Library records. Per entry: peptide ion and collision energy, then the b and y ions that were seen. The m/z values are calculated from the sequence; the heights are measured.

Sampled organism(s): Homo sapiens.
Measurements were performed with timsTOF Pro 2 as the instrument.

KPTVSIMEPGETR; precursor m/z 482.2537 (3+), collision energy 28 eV
276.167 41 y2
405.209 53 y3
426.271 42 b4
462.231 37 y4
513.303 17 b5
559.283 100 y5
559.779 52 y10++
585.297 48 b11++
626.387 72 b6
658.829 33 y12++
688.326 38 y6
757.428 35 b7
819.367 6 y7
886.470 37 b8
932.451 24 y8

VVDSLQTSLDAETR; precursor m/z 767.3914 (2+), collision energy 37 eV
401.203 32 b4
405.209 27 y3
476.246 21 y4
514.287 53 b5
591.273 57 y5
642.346 23 b6
704.357 23 y6
743.393 19 b7
791.389 13 y7
830.425 12 b8
892.437 100 y8
943.509 34 b9
1020.496 28 y9
1129.573 22 b11
1133.580 6 y10
1220.612 16 y11
1335.639 16 y12

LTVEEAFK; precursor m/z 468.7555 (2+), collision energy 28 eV
294.181 53 y2
365.218 57 y3
494.261 45 y4
572.293 85 b5
623.304 66 y5
643.330 51 b6
722.372 100 y6
790.398 49 b7
823.420 53 y7

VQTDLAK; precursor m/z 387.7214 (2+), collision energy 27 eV
218.150 52 y2
329.182 19 b3
331.234 62 y3
446.261 51 y4
547.309 81 y5
557.293 22 b5
628.330 37 b6
675.367 100 y6

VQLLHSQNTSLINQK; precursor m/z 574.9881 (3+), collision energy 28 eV
228.134 49 b2
275.171 33 y2
296.184 49 b5++
341.218 33 b3
389.214 32 y3
459.256 26 y8++
460.751 61 b8++
502.298 38 y4
511.275 33 b9++
523.285 18 y9++
591.361 43 b5
611.333 56 b11++
615.382 38 y5
635.331 45 y11++
691.873 39 y12++
702.414 43 y6
748.415 100 y13++
788.926 33 b14++
803.462 12 y7
806.452 52 b7
812.444 36 y14++
917.505 19 y8
920.495 32 b8
1021.543 23 b9
1045.564 27 y9
1108.575 22 b10
1132.596 36 y10
1269.655 23 y11

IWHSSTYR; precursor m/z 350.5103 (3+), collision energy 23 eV
338.182 5 y2
375.680 53 y6++
437.230 57 b3
439.230 33 y3
468.720 45 y7++
524.262 37 b4
526.262 40 y4
613.294 100 y5
750.353 43 y6

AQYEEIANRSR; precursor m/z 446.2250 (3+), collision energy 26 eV
302.170 22 y5++
358.712 11 y6++
363.166 12 b3
423.233 30 y7++
487.754 19 y8++
532.295 21 y4
569.286 100 y9++
603.332 9 y5
633.315 30 y10++
716.416 10 y6
845.459 14 y7
974.501 4 y8

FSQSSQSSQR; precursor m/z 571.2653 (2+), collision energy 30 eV
303.178 4 y2
363.166 27 b3
390.210 15 y3
450.198 20 b4
477.242 43 y4
537.230 21 b5
605.300 35 y5
692.332 76 y6
779.364 100 y7
907.423 54 y8
994.455 31 y9

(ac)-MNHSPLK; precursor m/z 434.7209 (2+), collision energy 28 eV
357.250 48 y3
425.160 100 b3
444.282 81 y4
512.192 83 b4
581.341 59 y5
609.245 57 b5
695.383 53 y6
722.329 56 b6

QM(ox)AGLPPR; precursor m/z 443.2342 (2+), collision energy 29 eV
272.172 27 y2
369.224 67 y3
404.160 9 b4
482.309 41 y4
517.244 9 b5
539.330 54 y5
610.367 100 y6
757.403 17 y7

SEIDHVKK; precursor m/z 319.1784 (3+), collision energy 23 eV
217.082 52 b2
275.208 38 y2
370.227 33 y6++
374.276 32 y3
511.335 55 y4
626.362 100 y5
739.446 19 y6